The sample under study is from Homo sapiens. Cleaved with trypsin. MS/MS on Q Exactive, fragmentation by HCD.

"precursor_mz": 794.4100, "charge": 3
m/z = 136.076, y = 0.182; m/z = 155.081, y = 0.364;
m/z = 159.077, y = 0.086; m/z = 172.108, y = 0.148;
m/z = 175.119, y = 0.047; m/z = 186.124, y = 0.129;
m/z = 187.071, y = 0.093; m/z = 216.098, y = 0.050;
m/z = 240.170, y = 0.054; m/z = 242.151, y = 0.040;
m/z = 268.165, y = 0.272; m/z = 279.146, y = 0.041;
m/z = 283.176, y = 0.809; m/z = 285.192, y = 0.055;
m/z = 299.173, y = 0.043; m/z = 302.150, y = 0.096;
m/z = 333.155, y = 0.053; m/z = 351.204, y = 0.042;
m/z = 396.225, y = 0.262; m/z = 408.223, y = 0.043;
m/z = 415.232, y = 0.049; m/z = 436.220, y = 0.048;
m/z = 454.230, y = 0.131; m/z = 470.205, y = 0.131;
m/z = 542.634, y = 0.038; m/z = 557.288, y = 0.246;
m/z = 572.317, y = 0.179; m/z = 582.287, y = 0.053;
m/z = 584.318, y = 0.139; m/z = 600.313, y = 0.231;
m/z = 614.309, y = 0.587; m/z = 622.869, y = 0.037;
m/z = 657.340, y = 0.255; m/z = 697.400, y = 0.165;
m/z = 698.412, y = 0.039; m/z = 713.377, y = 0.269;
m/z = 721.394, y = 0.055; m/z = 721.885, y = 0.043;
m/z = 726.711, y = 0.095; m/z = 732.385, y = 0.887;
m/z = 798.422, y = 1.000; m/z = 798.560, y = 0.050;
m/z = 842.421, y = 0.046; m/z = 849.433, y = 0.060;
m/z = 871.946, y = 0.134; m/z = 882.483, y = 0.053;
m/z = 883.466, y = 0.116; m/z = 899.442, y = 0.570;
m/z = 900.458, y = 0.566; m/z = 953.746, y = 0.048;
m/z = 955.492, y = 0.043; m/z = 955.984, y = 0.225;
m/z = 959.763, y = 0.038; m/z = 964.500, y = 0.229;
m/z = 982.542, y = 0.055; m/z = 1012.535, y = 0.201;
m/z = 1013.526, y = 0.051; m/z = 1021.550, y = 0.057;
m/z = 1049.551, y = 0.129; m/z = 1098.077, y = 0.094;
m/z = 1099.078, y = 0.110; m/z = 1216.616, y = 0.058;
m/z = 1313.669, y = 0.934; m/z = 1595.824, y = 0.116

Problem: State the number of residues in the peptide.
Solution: 24 residues long.

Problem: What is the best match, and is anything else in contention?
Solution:
  GEPGLQGFPGKPGFLGEVGPPGMR, 0.99

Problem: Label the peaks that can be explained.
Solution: internal-PG 155.081; a2 159.077; y1 175.119; internal-GK 186.124; b2 187.071; internal-LQ 242.151; internal-PGL 268.165; y5++ 279.146; internal-PGK 283.176; internal-GLQ 299.173; internal-GFP 302.150; internal-QGF 333.155; internal-VGPP 351.204; internal-PGLQ 396.225; internal-PGFL 415.232; b5-H2O 436.220; b5 454.230; y5 557.288; b6 582.287; internal-PGKPGF 584.318; internal-PGLQGF 600.313; y6 614.309; y13++ 657.340; y7 713.377; y14++ 721.394; y22+++ 732.385; y16++ 798.422; y8 842.421; y9 899.442; y18++ 900.458; y19-H2O++ 955.492; y19-NH3++ 955.984; y19++ 964.500; y10 1012.535; y21++ 1049.551; y22++ 1098.077; y12 1216.616; y13 1313.669; y16 1595.824